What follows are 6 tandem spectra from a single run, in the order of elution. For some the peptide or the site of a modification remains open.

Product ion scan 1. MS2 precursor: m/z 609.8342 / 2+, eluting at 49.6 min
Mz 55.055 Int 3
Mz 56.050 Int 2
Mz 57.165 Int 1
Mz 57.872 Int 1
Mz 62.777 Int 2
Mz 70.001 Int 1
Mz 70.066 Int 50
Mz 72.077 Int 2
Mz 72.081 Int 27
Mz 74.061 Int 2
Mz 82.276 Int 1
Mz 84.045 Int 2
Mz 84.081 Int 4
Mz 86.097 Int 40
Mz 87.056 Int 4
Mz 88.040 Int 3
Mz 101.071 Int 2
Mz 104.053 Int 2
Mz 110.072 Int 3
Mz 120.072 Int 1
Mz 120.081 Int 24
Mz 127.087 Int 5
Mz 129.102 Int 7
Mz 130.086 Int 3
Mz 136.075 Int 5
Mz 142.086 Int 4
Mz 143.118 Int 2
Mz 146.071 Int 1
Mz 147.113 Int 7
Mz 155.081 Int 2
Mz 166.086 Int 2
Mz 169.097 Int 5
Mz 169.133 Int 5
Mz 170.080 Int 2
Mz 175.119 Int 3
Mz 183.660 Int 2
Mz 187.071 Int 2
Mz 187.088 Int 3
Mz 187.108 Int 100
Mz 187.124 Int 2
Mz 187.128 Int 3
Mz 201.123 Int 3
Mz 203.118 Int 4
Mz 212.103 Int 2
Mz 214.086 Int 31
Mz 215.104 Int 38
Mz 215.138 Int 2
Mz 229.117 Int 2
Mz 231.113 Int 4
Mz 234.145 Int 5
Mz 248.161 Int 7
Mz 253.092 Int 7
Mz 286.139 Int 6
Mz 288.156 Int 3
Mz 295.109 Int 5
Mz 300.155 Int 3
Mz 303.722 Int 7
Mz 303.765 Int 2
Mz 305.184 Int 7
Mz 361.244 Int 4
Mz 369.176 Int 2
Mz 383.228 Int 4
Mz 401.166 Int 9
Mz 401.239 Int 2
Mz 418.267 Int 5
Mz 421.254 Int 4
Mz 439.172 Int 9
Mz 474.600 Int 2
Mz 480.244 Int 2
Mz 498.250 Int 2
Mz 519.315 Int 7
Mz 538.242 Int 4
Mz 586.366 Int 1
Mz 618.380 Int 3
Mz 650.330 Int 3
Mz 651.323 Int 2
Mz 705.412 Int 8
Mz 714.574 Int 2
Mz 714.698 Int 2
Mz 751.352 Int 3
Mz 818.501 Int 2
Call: DVADLSVTIASK (99%)
Labelled peaks:
72.081 → immonium V
74.061 → immonium T
84.081 → immonium K-NH3
86.097 → immonium L/I
88.040 → a1
129.102 → y1-H2O
130.086 → y1-NH3
147.113 → y1
187.071 → int AD
187.108 → a2
201.123 → int LS
215.104 → b2
215.138 → int TI
229.117 → int DL
234.145 → y2
286.139 → b3
288.156 → y3-NH3
300.155 → int ADL
305.184 → y3
401.166 → b4
401.239 → y4-NH3
418.267 → y4
519.315 → y5
618.380 → y6
705.412 → y7
818.501 → y8

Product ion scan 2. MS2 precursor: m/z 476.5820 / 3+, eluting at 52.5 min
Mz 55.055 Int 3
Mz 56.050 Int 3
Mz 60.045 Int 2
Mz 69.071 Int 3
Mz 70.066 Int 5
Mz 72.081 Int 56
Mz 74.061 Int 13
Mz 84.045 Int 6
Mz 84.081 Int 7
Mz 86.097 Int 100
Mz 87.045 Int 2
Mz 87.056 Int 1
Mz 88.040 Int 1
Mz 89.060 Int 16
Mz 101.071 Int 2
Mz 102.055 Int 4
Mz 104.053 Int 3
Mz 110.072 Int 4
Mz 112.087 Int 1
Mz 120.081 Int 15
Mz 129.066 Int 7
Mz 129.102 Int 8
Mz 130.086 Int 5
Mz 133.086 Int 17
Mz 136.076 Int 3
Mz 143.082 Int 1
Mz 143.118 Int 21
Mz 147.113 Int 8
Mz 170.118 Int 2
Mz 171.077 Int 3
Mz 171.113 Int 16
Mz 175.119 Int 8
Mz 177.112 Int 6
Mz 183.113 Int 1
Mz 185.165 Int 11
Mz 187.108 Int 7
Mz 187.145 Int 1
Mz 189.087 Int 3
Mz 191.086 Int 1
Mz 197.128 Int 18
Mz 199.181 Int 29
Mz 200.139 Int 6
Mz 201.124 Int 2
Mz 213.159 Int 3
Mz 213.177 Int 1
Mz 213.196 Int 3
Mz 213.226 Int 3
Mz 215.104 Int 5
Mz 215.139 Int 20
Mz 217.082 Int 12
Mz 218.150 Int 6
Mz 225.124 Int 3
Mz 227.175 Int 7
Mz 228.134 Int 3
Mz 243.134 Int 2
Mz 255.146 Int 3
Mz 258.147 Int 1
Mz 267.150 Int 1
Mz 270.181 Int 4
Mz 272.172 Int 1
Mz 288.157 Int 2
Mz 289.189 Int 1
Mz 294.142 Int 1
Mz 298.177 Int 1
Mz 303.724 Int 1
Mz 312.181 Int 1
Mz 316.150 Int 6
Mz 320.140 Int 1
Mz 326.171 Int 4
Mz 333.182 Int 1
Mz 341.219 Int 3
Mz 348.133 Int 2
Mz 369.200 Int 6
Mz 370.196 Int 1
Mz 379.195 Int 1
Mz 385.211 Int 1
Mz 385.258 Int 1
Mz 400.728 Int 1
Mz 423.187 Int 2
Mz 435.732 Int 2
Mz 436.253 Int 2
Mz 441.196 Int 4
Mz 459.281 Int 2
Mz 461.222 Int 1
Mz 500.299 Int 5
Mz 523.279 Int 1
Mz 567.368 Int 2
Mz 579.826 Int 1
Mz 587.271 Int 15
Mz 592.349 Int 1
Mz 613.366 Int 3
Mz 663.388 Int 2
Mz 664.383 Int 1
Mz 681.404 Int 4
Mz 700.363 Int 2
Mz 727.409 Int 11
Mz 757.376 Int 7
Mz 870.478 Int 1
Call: EITDVLGISMGHR (99%)
Labelled peaks:
60.045 → immonium S
72.081 → immonium V
74.061 → immonium T
84.045 → immonium E-H2O
86.097 → immonium L/I
88.040 → immonium D
102.055 → a1
104.053 → immonium M
110.072 → immonium H
112.087 → immonium R-NH3
175.119 → y1
215.139 → a2
225.124 → b2-H2O
243.134 → b2
258.147 → int GIS
294.142 → y5++
312.181 → y2
316.150 → int TDV
326.171 → b3-H2O
369.200 → y3
379.195 → y7++
385.211 → int DVLG
435.732 → y8++
441.196 → b4-H2O
587.271 → y5
700.363 → y6
757.376 → y7
870.478 → y8
Likely also present: VAVIGSTHAGVFAAK, charge 3, m/z 476.61; its peaks: y1 147.113, b2 171.113, y2 218.150, b3 270.181, y3 289.189, y6 592.349, y7 663.388

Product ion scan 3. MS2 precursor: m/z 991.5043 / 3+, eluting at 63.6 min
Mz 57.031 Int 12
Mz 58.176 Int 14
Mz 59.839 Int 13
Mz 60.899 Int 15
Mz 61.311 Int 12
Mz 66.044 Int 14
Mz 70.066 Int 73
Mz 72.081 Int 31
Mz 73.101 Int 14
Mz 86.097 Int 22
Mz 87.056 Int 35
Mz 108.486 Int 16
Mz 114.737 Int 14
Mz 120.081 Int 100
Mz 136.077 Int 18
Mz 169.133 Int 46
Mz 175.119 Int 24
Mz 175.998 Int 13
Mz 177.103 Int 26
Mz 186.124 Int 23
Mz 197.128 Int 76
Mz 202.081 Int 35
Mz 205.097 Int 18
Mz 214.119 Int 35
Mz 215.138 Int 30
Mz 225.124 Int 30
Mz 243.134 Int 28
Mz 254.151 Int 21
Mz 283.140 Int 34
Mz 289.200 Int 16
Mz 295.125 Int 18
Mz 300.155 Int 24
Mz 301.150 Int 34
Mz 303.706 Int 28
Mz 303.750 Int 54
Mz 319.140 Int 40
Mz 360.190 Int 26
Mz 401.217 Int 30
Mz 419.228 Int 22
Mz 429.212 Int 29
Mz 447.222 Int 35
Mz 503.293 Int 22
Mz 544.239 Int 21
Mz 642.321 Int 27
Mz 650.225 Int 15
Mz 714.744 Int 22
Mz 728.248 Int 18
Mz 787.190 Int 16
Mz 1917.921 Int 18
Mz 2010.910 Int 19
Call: ELGFNVSNVPVYSPNAIAEHSMIQLSR (60%)
Labelled peaks:
70.066 → immonium P
72.081 → immonium V
86.097 → immonium L/I
87.056 → immonium N
120.081 → immonium F
136.077 → immonium Y
175.119 → y1
215.138 → a2
225.124 → b2-H2O
243.134 → b2
283.140 → int PNA
300.155 → b3
301.150 → int NVS
319.140 → int GFN
360.190 → int PVY
419.228 → a4
429.212 → b4-H2O
447.222 → b4
503.293 → y4
544.239 → b5-NH3
642.321 → b6-H2O

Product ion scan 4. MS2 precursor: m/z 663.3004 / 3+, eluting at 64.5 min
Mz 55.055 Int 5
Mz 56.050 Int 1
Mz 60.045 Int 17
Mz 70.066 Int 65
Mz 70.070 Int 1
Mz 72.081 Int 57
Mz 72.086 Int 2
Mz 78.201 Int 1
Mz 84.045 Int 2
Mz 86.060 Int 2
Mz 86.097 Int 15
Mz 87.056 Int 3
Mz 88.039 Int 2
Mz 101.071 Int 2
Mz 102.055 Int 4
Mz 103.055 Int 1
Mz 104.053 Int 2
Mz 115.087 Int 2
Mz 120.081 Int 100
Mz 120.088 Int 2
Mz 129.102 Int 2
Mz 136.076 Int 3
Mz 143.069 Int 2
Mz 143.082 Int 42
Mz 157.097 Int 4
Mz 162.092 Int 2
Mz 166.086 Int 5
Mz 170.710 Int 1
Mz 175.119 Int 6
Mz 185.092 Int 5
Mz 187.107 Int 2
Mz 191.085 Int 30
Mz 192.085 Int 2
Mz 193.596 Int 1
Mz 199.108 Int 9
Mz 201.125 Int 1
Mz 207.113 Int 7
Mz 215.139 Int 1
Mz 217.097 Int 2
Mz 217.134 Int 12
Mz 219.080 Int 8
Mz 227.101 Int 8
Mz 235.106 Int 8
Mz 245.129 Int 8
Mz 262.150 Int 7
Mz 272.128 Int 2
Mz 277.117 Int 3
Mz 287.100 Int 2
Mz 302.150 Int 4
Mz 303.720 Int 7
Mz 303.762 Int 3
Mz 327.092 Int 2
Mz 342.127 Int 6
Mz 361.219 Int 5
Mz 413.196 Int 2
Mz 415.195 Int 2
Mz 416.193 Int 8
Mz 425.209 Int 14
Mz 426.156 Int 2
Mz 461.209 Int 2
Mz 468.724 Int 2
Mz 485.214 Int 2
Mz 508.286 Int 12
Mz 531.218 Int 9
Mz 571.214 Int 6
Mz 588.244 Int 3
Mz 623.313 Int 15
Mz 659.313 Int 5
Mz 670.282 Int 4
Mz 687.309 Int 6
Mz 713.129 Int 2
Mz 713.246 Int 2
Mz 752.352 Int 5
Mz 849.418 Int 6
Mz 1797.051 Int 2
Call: SMPFGNDGVFSPEDFVSR (99%)
Labelled peaks:
60.045 → a1
70.066 → immonium P
72.081 → immonium V
84.045 → immonium E-H2O
87.056 → immonium N
88.039 → immonium D
102.055 → immonium E
104.053 → immonium M
120.081 → immonium F
129.102 → int GV-CO
157.097 → int GV
175.119 → y1
185.092 → int SP
187.107 → int VS
191.085 → a2
199.108 → int PE-CO
207.113 → int FS-CO
217.097 → int FS-H2O
217.134 → int PF-CO
219.080 → b2
227.101 → int PE
235.106 → int FS
245.129 → int PF
262.150 → y2
287.100 → int GND
302.150 → int PFG
342.127 → int PED
361.219 → y3
416.193 → int PFGN
425.209 → y7++
468.724 → y8++
508.286 → y4
531.218 → int PFGND
588.244 → int PFGNDG
623.313 → y5
752.352 → y6

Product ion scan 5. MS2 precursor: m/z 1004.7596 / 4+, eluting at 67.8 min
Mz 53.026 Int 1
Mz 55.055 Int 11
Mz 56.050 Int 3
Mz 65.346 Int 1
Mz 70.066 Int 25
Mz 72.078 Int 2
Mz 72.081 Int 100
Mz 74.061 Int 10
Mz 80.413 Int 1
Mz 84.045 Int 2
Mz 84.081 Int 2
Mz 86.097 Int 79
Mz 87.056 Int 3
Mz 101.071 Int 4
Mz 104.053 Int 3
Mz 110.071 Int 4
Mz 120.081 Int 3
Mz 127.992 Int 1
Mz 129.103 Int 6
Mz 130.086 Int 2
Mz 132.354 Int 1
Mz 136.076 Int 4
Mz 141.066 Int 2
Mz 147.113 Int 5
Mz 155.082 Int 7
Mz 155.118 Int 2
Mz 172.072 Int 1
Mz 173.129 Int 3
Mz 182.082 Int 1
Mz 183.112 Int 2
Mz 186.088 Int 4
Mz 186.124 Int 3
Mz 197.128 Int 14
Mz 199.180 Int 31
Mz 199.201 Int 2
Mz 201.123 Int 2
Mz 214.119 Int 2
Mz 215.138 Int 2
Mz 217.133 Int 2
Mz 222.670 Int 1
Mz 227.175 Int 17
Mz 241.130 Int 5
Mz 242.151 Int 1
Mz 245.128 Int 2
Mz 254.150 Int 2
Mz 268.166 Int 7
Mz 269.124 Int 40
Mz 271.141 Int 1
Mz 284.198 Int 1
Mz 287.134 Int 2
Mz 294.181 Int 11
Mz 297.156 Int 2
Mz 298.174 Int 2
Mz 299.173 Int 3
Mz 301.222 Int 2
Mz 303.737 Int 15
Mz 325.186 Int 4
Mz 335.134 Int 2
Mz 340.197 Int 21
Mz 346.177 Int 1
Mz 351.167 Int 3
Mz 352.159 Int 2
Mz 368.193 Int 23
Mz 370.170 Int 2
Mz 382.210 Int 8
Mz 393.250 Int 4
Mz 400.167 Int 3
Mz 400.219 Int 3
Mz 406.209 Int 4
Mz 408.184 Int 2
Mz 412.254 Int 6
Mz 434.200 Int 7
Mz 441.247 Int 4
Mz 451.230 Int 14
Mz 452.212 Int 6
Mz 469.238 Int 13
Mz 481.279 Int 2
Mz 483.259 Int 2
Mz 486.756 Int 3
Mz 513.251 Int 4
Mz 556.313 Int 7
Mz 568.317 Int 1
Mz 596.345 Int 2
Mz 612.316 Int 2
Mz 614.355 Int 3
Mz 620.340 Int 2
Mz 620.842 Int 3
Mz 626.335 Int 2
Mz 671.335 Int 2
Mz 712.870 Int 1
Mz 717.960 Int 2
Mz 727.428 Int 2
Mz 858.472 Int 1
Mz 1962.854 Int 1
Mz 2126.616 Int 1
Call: LIGQTTLMGGALTVPGNVTPFTEANIHQDPEAADYVFK (90%)
Labelled peaks:
70.066 → immonium P
72.081 → immonium V
74.061 → y1++
84.045 → immonium E-H2O
84.081 → immonium K-NH3
86.097 → immonium L/I
87.056 → immonium N
101.071 → immonium Q
104.053 → immonium M
110.071 → immonium H
120.081 → immonium F
129.103 → y1-H2O
130.086 → y1-NH3
136.076 → immonium Y
147.113 → y1
155.082 → int PG
172.072 → int GN
173.129 → int TV-CO
183.112 → int TV-H2O
186.088 → int GQ
186.124 → int NV-CO
197.128 → y3++
199.180 → a2
201.123 → int TV
214.119 → int NV
215.138 → int TL
217.133 → int PF-CO
227.175 → b2
242.151 → int GAL
245.128 → int PF
254.150 → int VPG
269.124 → int PGN
271.141 → int GNV
284.198 → b3
287.134 → int GQT
294.181 → y2
298.174 → int TVP
299.173 → int IGQ
346.177 → int TLM
368.193 → int VPGN
393.250 → y3
400.219 → int IGQT
412.254 → b4
469.238 → int PGNVT
556.313 → y4
596.345 → b6-H2O
614.355 → b6
671.335 → y5
727.428 → b7
858.472 → b8

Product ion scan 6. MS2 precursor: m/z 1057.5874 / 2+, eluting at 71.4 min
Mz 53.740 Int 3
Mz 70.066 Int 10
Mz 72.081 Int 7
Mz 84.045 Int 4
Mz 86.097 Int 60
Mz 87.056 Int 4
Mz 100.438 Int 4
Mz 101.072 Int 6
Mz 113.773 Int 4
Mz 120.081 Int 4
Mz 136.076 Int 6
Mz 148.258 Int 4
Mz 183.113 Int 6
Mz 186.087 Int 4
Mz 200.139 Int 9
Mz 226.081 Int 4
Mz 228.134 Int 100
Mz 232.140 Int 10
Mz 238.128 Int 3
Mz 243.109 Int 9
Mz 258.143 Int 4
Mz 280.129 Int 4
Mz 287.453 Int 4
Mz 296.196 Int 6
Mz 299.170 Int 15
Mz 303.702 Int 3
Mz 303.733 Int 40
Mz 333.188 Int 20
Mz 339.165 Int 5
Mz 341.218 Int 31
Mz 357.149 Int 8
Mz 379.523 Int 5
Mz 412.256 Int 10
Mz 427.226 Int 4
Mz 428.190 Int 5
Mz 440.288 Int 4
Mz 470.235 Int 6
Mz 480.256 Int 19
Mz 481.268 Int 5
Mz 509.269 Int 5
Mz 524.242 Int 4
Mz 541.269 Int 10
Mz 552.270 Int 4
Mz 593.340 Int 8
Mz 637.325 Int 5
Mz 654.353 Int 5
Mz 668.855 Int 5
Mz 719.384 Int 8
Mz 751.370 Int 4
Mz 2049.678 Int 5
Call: LNIANQNIVLVDDVLFTGR (90%)
Labelled peaks:
72.081 → immonium V
84.045 → immonium Q-NH3
86.097 → immonium L/I
87.056 → immonium N
101.072 → immonium Q
120.081 → immonium F
186.087 → int AN
200.139 → a2
228.134 → b2
232.140 → y2
243.109 → int NQ
299.170 → int NIA
333.188 → y3
341.218 → b3
357.149 → int NQN
412.256 → b4
427.226 → int IANQ
428.190 → int ANQN
440.288 → int NIVL
470.235 → int NQNI
480.256 → y4
509.269 → b5-NH3
593.340 → y5
637.325 → b6-NH3
654.353 → b6
751.370 → b7-NH3

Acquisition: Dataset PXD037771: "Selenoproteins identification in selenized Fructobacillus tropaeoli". Sample: Fructobacillus tropaeoli. Cell-free extract separated by SEC (Superdex 200) with ICP-MS detection of Se; main peak collected, reduced (DTT), alkylated (iodoacetamide), trypsin digested on filter; nanoLC C18 90 min gradient, Q Exactive HF MS/MS. Experimental condition: strain: CRL 2034; material: cell-free extract; medium: MRSf; time: 24 h growth; extract: size-exclusion chromatography selenium peak fraction, trypsin digest. Enzyme used for proteolysis: trypsin. Acquisition: HCD on Q Exactive HF.